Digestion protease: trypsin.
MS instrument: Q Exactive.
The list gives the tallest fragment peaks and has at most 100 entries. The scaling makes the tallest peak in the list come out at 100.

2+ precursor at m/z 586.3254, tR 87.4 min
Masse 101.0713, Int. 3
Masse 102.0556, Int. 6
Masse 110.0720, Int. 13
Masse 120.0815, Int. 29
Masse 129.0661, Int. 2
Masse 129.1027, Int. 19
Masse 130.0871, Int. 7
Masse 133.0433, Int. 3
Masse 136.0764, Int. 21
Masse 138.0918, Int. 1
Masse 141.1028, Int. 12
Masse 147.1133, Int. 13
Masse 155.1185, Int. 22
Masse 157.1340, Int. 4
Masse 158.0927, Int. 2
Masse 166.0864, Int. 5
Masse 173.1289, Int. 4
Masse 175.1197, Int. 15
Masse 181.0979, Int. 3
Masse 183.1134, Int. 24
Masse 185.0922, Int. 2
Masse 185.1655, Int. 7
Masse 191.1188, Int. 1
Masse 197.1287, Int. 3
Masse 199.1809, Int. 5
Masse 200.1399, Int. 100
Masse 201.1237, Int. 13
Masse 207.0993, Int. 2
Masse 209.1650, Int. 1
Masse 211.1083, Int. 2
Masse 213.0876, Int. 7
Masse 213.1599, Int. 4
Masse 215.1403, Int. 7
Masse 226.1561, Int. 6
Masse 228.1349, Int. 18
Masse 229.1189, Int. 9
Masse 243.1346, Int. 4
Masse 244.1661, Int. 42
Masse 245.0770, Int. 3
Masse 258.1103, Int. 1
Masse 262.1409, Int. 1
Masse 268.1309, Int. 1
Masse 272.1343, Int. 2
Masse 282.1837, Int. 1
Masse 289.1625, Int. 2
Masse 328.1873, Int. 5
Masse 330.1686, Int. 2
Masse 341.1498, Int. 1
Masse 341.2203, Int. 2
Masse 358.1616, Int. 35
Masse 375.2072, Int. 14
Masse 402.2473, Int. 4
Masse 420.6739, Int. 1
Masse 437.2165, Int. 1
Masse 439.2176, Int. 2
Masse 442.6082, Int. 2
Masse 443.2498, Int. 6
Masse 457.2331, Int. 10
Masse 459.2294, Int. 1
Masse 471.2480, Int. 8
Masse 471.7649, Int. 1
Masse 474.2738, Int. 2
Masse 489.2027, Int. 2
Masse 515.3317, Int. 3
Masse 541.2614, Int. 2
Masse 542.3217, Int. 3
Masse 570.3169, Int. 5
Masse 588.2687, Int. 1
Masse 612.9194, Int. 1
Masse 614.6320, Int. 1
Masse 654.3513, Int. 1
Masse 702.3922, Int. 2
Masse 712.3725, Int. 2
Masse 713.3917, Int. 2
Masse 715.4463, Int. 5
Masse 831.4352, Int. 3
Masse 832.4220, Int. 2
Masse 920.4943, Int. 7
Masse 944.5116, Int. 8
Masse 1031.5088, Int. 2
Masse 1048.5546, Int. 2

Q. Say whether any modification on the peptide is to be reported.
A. None.

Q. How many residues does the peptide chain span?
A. A total of 10 residues.

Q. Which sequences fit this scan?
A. NILEDIVMPK
Match confidence: high, 99%

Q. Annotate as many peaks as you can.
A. Imm-E 102.06, y_1-18 129.10, y_1-17 130.09, y_1 147.11, a_2 200.14, b_2-17 211.11, y_2-18 226.16, b_2 228.13, y_2 244.17, int(DIV) 328.19, b_3 341.22, int(LED) 358.16, y_3 375.21, int(EDIV) 457.23, int(DIVM) 459.23, int(ILED) 471.25, y_4 474.27, y_6 702.39, y_7 831.44, y_8 944.51

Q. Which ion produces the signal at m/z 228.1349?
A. Ion b_2 is the peak at m/z 228.1349: the first 2 residues (NI), charge 1+.

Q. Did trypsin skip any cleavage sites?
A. None present.

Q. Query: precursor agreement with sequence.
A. With a calculated m/z of 586.3232, the error comes to +3.8 ppm.

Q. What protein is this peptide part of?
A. Lipoprotein (HMPREF9195_00144, A0AA87TG13, Treponema medium), residues 468 to 477.